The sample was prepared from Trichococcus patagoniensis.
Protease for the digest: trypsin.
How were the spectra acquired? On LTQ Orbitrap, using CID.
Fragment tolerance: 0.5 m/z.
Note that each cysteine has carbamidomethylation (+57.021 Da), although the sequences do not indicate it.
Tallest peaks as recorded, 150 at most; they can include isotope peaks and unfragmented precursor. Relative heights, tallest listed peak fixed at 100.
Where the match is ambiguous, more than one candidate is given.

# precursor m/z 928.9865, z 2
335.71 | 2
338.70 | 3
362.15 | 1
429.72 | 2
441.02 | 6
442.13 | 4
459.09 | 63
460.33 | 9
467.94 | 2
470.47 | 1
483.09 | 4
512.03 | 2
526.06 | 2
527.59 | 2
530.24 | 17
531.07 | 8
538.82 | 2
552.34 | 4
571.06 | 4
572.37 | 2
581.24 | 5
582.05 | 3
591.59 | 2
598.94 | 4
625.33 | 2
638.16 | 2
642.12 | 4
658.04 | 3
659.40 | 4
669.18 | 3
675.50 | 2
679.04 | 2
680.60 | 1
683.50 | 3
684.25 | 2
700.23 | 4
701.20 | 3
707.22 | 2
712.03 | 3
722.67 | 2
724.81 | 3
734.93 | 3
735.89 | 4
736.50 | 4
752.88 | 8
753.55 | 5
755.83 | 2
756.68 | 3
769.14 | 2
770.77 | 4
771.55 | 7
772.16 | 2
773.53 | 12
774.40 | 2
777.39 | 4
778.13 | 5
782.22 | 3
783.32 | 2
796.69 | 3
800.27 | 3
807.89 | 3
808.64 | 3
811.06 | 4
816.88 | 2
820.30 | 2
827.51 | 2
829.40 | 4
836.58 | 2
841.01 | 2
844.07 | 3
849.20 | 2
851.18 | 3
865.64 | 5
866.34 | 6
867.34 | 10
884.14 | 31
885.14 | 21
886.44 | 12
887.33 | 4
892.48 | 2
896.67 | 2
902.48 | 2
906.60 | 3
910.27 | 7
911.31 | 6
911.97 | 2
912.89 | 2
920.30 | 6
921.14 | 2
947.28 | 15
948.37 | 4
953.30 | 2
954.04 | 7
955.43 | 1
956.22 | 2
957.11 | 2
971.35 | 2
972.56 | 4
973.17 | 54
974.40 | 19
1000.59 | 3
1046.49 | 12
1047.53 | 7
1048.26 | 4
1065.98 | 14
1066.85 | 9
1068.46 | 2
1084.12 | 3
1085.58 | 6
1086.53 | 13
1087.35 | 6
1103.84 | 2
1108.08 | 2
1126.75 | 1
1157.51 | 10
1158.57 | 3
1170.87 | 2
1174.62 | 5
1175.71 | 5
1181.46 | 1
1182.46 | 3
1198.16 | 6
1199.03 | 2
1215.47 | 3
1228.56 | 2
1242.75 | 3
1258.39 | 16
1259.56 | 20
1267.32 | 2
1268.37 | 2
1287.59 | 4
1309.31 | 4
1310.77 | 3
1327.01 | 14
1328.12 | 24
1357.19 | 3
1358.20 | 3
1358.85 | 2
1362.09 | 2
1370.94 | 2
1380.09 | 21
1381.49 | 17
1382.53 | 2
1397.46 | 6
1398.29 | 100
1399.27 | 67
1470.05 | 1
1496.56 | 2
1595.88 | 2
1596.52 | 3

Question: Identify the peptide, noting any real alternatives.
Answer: ELQEVTAISLNEAPTNK
Confidence: secure

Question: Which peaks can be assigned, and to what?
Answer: 459.09 y4+, 483.09 b4-NH3+, 530.24 y5+, 531.07 y5+ 13C, 581.24 b5-H2O+, 659.40 y6+, 700.23 b6+, 773.53 y7+, 774.40 y7+ 13C, 866.34 b8-H2O+, 867.34 b8-NH3+, 884.14 b8+, 885.14 b8+ 13C, 886.44 y8+, 887.33 y8+ 13C, 971.35 b9+, 973.17 y9+, 1068.46 y10-H2O+, 1086.53 y10+, 1087.35 y10+ 13C, 1157.51 y11+, 1158.57 y11+ 13C, 1258.39 y12+, 1381.49 b13-NH3+, 1382.53 b13-NH3+ 13C, 1398.29 b13+, 1399.27 b13+ 13C

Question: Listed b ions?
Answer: b6, b8, b9 and b13.

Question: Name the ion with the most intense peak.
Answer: Ion b13+ is the peak at m/z 1398.29: the first 13 residues (ELQEVTAISLNEA), charge 1+.